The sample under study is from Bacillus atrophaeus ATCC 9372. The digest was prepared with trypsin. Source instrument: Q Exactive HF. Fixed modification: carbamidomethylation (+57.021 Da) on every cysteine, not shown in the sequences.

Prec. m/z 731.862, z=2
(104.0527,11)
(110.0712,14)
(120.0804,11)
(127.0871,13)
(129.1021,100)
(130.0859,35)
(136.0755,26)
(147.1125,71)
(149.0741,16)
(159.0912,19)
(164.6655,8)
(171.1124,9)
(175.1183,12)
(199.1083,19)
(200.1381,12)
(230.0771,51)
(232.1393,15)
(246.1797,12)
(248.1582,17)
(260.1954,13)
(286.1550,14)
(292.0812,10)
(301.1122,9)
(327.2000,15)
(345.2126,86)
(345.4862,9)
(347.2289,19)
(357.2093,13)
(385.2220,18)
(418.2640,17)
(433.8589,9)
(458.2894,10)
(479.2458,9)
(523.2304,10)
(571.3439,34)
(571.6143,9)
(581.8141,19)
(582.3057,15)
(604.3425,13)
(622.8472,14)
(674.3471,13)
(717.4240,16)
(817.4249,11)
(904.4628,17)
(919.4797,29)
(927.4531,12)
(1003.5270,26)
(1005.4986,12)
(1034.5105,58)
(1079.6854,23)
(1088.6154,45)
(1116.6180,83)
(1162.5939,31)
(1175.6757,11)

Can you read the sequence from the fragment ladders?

From precursor m/z 731.862 and charge 2+, the neutral mass comes to 1461.709 Da.

Stepping through the y ions from the C-terminus, beginning from water plus a proton (19.018):
y1 147.1125: +128.0947 = K
y2 260.1954: +113.0829 = L/I
y3 347.2289: +87.0335 = S
y4 418.2640: +71.0351 = A
y5 604.3425: +186.0785 = W
y6 717.4240: +113.0815 = L/I
y8 919.4797: +202.0557 = perhaps D + S (order unknown)
y9 1034.5105: +115.0308 = D
y10 1162.5939: +128.0834 = K
Step from the last y ion to MH+: 300.12 = perhaps H + Y, or N + W (order unknown)

b ions: N-terminus first, starting mass one proton (1.007):
b2 230.0771: +229.0698 = perhaps D + N (order unknown)
b3 301.1122: +71.0351 = A

From these steps alone: (229.0698 Da)AKD(202.0557 Da)LWASLK. L stands for leucine or isoleucine, which have the same mass.

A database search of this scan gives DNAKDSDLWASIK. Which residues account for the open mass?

Gap 229.0698 -> DN (229.070)
Gap 202.0557 -> SD (202.059)
Whole peptide: calculated 1461.710 Da, measured 1461.709.

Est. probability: 0.99
Matched peaks:
129.1021  y1-H2O
130.0859  y1-NH3
147.1125  y1
159.0912  immonium W
230.0771  b2
260.1954  y2
301.1122  b3
347.2289  y3
418.2640  y4
523.2304  b9 2+
581.8141  y10 2+
604.3425  y5
674.3471  y12 2+
717.4240  y6
919.4797  y8
1034.5105  y9
1162.5939  y10
Another precursor seems to contribute: VWIYRGEVLPTK/2 at m/z 730.92, with y2 248.1582, b2 286.1550, y3 345.2126, b7 904.4628, b8 1003.5270, b9 1116.6180, y10 1175.6757